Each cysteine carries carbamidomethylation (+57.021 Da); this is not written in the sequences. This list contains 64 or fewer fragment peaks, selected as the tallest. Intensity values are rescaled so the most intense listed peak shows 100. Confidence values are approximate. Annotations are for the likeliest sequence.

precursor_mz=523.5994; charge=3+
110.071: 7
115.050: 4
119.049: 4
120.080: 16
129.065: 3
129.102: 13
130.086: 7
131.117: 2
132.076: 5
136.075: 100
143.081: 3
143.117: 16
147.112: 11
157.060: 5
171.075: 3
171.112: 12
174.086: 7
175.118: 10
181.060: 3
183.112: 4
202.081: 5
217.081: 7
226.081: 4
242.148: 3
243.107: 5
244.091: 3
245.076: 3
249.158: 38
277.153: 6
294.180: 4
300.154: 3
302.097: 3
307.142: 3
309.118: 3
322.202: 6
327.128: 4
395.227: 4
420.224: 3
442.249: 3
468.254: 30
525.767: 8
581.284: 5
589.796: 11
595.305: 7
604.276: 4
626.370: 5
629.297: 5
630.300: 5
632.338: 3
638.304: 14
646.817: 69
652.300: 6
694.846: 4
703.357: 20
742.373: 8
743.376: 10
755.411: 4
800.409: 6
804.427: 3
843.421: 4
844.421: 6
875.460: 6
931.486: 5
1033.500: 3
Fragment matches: y1 +R at 175.12, y5^2 at 322.20, y7^2 +YE at 468.25, y8^2 +D at 525.77, y9^2 +Q at 589.80, y10^2 +N at 646.82, y11^2 +L at 703.36, b2 +YL at 277.15, y3-NH3 at 442.25, y5-NH3 at 626.37, y6-NH3 at 755.41, y8-NH3 at 1033.50, y9-NH3^2 at 581.28, y10-NH3^2 at 638.30, y11-NH3^2 at 694.85, a2 at 249.16, int NQ at 243.11, int QD at 244.09, Y immonium at 136.08
Peptide: YLNQDYEALRQR (99%)
Formula: C68H105N21O22
Calculated monoisotopic mass: 1567.7743 Da
Further peaks fit a co-eluting peptide: NSTFAETFK [z=2] - y1 at 147.11, b2 at 202.08, y2 at 294.18, y3 at 395.23, y5 at 595.31, y6 at 742.37, y7 at 843.42

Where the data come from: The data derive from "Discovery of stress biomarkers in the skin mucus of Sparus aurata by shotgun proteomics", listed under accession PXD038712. Sample source (organism): Sparus aurata. Conditions of this sample: material: skin mucus; treatment: hypoxia. Digestion was done with trypsin. The data come from Q Exactive.